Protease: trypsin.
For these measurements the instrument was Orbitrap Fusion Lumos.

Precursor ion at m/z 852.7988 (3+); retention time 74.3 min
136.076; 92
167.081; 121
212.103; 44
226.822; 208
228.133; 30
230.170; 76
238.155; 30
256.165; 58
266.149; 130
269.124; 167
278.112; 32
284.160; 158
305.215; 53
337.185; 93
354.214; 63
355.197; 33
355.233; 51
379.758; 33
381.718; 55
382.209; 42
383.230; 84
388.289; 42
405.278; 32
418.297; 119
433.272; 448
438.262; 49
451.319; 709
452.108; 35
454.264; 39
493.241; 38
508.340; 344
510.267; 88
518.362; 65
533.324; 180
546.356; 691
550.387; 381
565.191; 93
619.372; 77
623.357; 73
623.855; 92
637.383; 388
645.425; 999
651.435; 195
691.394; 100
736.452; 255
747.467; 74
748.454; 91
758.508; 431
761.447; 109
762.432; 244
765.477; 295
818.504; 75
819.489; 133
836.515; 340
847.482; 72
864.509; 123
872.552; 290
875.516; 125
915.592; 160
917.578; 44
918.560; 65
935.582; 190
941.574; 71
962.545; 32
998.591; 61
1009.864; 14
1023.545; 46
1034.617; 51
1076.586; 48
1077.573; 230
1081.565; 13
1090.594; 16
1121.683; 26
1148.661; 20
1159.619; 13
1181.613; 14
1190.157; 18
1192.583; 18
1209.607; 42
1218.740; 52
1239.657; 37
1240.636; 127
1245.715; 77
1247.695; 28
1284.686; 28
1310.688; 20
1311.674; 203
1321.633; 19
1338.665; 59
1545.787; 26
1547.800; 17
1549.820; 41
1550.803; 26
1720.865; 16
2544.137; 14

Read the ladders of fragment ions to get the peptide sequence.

A neutral mass of 2555.375 Da follows from the precursor at m/z 852.7988 with charge 3+.

Stepping through the y ions from the C-terminus, beginning from water plus a proton (19.018):
y1 451.319: +432.301 = K(+304.21)
y2 508.340: +57.021 = G
y3 637.383: +129.043 = E
y4 736.452: +99.069 = V
y5 864.509: +128.057 = Q
y7 1034.617: +170.108 = a gap that may be A + V, or G + L/I (this step gives no order)
y8 1148.661: +114.044 = N
y9 1245.715: +97.054 = P
From the final y ion to the full peptide (MH+): 1310.67 = an unread stretch

Take a proton (1.007) as the start and read the b series from the N-terminus:
b1 418.297: +417.290 = L/I with the terminal +304.21
b2 533.324: +115.027 = possibly D
b4 691.394: +158.070 = a gap that may be A + S, or G + T (this step gives no order)
b5 762.432: +71.038 = A
b6 875.516: +113.084 = L/I
b7 962.545: +87.029 = S
b8 1077.573: +115.028 = D
b9 1240.636: +163.063 = Y
b10 1311.674: +71.038 = A

Partial sequence: [TMTpro]-L<gap 115.027><gap 158.070>ALSDYAPN<gap 170.108>QVEGK[TMTpro]. L is written for L/I.

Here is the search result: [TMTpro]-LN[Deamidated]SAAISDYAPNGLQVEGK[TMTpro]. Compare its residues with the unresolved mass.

115.027 Da is N[Deamidated], whose residues add up to 115.027.
158.070 Da is SA, whose residues add up to 158.069.
170.108 Da is GL, whose residues add up to 170.106.
Peptide mass: 2555.373 Da (calculated).

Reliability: firm, 99%
Fragment assignments: {"immonium Y": 136.076, "internal AAI": 256.165, "internal PNG": 269.124, "intact tag": 305.215, "internal PNGL": 382.209, "b1": 418.297, "y1": 451.319, "y2": 508.340, "internal PNGLQ": 510.267, "b2": 533.324, "y3-H2O": 619.372, "y9²⁺": 623.357, "y9²⁺+i": 623.855, "y3": 637.383, "b4": 691.394, "y4": 736.452, "b5": 762.432, "y5-NH3": 847.482, "y5": 864.509, "b6": 875.516, "b7": 962.545, "y7": 1034.617, "b8": 1077.573, "y8": 1148.661, "b9": 1240.636, "y9": 1245.715, "b10": 1311.674}